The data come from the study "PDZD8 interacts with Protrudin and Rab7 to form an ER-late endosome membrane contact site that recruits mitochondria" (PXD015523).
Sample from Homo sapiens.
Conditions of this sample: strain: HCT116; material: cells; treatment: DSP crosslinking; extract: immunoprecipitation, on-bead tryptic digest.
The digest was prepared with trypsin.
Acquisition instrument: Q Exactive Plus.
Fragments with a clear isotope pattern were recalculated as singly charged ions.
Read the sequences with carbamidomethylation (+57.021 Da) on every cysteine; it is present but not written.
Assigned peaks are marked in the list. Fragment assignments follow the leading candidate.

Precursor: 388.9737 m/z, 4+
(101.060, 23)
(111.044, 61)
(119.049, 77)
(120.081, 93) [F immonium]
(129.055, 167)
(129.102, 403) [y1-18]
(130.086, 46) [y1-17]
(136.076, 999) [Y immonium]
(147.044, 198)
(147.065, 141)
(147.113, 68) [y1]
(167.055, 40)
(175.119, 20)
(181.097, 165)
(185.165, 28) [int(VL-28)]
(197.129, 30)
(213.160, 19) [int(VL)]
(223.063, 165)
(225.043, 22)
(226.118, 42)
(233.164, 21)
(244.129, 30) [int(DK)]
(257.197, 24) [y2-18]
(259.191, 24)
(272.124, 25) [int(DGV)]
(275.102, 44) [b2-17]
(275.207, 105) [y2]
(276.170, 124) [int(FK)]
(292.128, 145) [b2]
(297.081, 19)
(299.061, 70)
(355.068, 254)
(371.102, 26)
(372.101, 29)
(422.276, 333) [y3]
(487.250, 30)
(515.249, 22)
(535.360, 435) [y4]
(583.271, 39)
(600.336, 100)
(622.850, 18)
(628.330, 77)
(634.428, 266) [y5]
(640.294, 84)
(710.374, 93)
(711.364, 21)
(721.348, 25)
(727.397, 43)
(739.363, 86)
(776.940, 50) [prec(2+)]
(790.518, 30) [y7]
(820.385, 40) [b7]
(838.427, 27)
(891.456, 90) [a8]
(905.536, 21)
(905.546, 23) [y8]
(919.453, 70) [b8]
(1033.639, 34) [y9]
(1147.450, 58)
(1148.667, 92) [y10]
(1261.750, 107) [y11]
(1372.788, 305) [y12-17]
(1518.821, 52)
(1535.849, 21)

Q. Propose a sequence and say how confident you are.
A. YQLDKDGVVLFKK [99%]

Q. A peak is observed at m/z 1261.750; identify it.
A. At m/z 1261.750 the ion is y11, which denotes the last 11 residues (LDKDGVVLFKK), charge 1+.

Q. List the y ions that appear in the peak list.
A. y1, y2, y3, y4, y5, y7, y8, y9, y10 and y11.